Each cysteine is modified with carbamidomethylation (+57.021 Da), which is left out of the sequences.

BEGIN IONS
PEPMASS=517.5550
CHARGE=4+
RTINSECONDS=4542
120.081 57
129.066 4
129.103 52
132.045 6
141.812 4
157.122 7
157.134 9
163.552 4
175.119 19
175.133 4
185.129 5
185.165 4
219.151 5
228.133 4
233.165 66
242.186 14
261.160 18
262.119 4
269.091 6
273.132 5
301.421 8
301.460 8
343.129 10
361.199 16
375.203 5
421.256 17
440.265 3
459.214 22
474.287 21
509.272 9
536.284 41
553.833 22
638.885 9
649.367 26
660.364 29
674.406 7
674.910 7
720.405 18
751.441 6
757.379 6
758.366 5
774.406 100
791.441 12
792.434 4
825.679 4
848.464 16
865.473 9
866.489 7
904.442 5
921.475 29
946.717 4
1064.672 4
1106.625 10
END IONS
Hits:
* IKPKPSVEINIGAALDFVR, almost certain
Mods: none
Chemical formula: C95H159N25O26
Monoisotopic mass: 2066.1888 Da
Backbone bonds with an ion: 10 of 18
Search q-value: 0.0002
Protein match: Uncharacterized protein col6a3 isoform X1 (col6a3, A0AC58GGD6)
Protein positions: 301-319
Organism: Danio rerio
Measured neutral mass: 2066.191 Da
Order not shown by the fragments: I1-K2, P3-E8, I9-N10, F17-V18
Peak identities:
ion	m/z
y_1	175.119
y_3	421.256
y_4	536.284
y_5	649.367
y_6	720.405
y_7	791.441
y_8	848.464
b_2	242.186
b_8++	440.265
b_10++	553.833
b_12++	638.885
b_13++	674.406
GA internal	129.066
AL-CO internal	157.134
AL internal	185.129
IN internal	228.133
Imm-F	120.081
b_13++ isotope	674.910

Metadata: Taxonomy: Danio rerio. Conditions of this sample: material: gastrointestinal tract. Enzyme used for proteolysis: trypsin. MS/MS on Q Exactive HF, fragmentation by HCD.